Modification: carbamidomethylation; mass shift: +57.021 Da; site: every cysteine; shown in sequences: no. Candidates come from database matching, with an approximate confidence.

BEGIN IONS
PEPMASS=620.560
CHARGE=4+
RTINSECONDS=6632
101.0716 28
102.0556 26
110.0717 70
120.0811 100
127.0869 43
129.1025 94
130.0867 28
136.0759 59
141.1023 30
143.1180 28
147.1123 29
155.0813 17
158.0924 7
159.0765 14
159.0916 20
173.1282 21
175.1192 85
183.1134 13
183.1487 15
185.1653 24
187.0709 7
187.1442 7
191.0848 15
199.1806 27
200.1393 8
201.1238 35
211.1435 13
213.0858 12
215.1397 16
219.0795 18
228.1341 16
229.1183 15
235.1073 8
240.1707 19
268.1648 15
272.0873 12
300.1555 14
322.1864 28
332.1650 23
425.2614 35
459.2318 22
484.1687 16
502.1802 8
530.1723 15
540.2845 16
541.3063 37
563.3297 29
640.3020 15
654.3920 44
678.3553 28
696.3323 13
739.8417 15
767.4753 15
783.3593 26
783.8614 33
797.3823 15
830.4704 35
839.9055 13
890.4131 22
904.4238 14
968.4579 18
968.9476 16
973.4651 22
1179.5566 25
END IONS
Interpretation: M(ox)ALLVQELSSHRWDAADDIHR, probability 0.99
Chemical formula: C106H167N33O34S; Monoisotopic mass: 2478.2074 Da; Explained intensity: 33%; Cleavages seen: 12 of 20; Measured neutral mass: 2478.211 Da; Order taken from the database: M1-A2, L4-V5, H11-D14, A15-D17, I19-H20
Ion assignments:
- 175.1192: y1
- 110.0717: imm. H
- 425.2614: y3
- 783.8614: y13²⁺ isotope
- 101.0716: imm. Q
- 102.0556: imm. E
- 783.3593: y13²⁺
- 332.1650: b3
- 159.0916: imm. W
- 968.4579: y16²⁺
- 219.0795: b2
- 155.0813: b2-CH4SO
- 540.2845: y4
- 268.1648: b3-CH4SO
- 191.0848: a2
- 739.8417: y12²⁺
- 797.3823: y7
- 904.4238: y15²⁺
- 839.9055: y14²⁺
- 696.3323: y11²⁺
- 158.0924: y1-NH3

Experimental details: The sample under study is from Homo sapiens. The sample: strain: ZR-75-1; material: cultured breast cancer cells; health: breast carcinoma cell line; method: label-free LC-MS/MS, Q Exactive. Proteolytic enzyme: trypsin. The data were collected using HCD fragmentation.